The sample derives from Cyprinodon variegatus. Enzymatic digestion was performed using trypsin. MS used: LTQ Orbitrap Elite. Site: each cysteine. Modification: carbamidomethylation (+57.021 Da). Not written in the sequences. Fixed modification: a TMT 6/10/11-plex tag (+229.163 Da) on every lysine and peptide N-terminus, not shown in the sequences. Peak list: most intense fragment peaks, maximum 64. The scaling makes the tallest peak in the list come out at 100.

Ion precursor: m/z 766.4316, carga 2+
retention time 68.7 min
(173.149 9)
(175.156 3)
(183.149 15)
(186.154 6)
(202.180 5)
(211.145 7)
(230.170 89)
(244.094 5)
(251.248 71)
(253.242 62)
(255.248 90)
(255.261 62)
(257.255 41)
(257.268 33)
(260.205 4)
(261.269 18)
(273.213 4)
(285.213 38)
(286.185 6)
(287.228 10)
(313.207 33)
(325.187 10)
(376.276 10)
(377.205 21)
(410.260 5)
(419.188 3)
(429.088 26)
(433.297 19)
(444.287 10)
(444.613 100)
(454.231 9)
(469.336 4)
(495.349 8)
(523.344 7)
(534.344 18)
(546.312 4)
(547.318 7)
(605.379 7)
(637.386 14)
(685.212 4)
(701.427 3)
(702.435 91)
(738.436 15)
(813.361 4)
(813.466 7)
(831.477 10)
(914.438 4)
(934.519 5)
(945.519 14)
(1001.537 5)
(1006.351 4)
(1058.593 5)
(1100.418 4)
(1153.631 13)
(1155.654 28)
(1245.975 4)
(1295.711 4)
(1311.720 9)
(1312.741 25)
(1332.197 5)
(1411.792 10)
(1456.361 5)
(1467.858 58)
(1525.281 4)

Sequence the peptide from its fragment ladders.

The precursor at m/z 766.4316 with charge 2+ has a neutral mass of 1530.849 Da.

Reading from the C-terminal end, the y series starts at water plus a proton (19.018):
y1 376.276: +357.258 = K(+229.16)
y2 433.297: +57.021 = G
y3 534.344: +101.047 = T
y4 605.379: +71.035 = A
y5 702.435: +97.056 = P
y6 831.477: +129.042 = E
y7 945.519: +114.042 = N
y9 1155.654: +210.135 = a gap (could be L/I + P, in either order)
End of the y ladder to MH+: 376.20 = M(+15.99) with the terminal +229.16

The steps fix M[Oxidation]<210.135>NEPATGK, where a mass stands for residues that they leave open.

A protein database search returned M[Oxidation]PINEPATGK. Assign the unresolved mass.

210.135 Da is PI, whose residues add up to 210.137.
Its calculated mass is 1530.848 Da, and the precursor gives 1530.849.

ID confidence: almost certain, 99%
What each peak is: {"702.435": "y5", "230.170": "tag ion", "1155.654": "y9", "377.205": "b1", "433.297": "y2", "534.344": "y3", "637.386": "b4-CH4SO", "945.519": "y7", "831.477": "y6", "376.276": "y1", "523.344": "b3-CH4SO", "605.379": "y4", "813.466": "y6-H2O", "410.260": "b2-CH4SO", "934.519": "b7-CH4SO"}